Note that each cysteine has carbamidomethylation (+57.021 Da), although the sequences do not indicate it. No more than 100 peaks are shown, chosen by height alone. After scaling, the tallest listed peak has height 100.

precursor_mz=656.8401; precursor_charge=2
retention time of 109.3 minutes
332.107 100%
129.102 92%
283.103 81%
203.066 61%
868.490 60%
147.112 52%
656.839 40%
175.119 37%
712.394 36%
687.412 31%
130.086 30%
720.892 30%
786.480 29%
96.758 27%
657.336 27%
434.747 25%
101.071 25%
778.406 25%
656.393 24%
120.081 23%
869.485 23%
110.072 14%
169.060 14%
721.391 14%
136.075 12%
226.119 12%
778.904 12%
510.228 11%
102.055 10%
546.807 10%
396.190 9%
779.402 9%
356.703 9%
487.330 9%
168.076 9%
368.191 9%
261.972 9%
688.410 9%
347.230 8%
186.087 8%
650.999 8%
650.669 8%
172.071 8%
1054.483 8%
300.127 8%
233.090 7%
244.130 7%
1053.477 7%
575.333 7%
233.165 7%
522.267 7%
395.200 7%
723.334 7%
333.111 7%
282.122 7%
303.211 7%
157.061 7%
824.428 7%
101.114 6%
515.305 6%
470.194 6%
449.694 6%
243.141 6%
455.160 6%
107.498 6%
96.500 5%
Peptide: SDEIGVHEVSIK
Confidence: 0.99
Alternatives: none
Theoretical neutral mass: 1311.6670 Da
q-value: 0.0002
From protein: Calponin-homology (CH) domain-containing protein (TRIADDRAFT_62084, B3SCS9)
Residues: 3007-3018
Precursor neutral mass: 1311.666 Da
Order not fixed by the main ion series: S1-D2, G5-V6, E8-V9
Peak annotations: 332.107 (b3); 129.102 (y1-H2O); 203.066 (b2); 868.490 (y8); 147.112 (y1); 656.839 (parent 2+); 712.394 (y6); 130.086 (y1-NH3); 657.336 (parent 2+ M+1); 434.747 (y8 2+); 869.485 (y8 M+1); 110.072 (imm(H)); 102.055 (imm(E)); 546.807 (y10-H2O 2+); 356.703 (y6 2+); 347.230 (y3); 1054.483 (b10 M+1); 1053.477 (b10); 575.333 (y5); 333.111 (b3 M+1)

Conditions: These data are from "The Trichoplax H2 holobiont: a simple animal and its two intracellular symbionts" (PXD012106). The sample is from Trichoplax sp. H2. The sample: material: whole animals. The enzyme used for digestion was trypsin. Instrument and fragmentation method: Q Exactive, HCD.